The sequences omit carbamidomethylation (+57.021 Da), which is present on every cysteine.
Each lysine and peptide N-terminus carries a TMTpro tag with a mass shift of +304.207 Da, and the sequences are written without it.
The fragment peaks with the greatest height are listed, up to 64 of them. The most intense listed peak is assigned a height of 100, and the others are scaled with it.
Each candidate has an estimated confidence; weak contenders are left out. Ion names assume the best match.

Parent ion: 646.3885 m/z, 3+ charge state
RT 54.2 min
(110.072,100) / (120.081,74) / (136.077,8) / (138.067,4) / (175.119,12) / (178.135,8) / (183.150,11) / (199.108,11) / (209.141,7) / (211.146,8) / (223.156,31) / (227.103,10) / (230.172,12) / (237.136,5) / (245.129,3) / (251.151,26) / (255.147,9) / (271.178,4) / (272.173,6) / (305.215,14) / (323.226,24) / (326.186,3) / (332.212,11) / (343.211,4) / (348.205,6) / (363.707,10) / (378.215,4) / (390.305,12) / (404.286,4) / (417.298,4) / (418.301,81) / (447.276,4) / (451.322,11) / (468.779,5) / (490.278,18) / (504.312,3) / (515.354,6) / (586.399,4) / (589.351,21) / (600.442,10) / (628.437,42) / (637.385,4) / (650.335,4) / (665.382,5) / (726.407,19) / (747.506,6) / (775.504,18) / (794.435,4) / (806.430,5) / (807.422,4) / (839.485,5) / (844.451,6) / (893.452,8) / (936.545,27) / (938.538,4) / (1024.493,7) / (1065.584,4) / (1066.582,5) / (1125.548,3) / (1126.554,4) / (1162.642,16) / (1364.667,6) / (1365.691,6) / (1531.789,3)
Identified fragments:
110.072 → immonium H
120.081 → immonium F
175.119 → y1
183.150 → int. PL-CO
199.108 → int. PE-CO
209.141 → int. HV-CO
211.146 → int. PL
223.156 → int. LH-CO
227.103 → int. PE
237.136 → int. HV
245.129 → int. FP
251.151 → int. LH
255.147 → y2-NH3
272.173 → y2
305.215 → tag ion
326.186 → y3-NH3
343.211 → y3
348.205 → int. PLH
363.707 → y6 2+
390.305 → a1
418.301 → b1
447.276 → int. PLHV
468.779 → y8 2+
490.278 → y4
515.354 → b2
589.351 → y5
600.442 → a3
628.437 → b3
665.382 → int. PLHVFA
726.407 → y6
747.506 → a4
775.504 → b4
839.485 → y7
936.545 → y8
1065.584 → y9
1066.582 → y9 isotope
1162.642 → y10
ID: LPLFPEPLHVFAPR
Est. probability: 0.99
Calculated mass: 1936.1259 Da
Cleavages seen: 13 of 13
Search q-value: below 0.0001
Taxon: Mus musculus
Neutral mass: 1936.144 Da
Order not fixed by the main ion series: none

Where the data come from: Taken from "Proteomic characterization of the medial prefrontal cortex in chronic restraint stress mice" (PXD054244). This one is from Mus musculus. Proteolysis was carried out with trypsin. These spectra were measured on Orbitrap Fusion Lumos.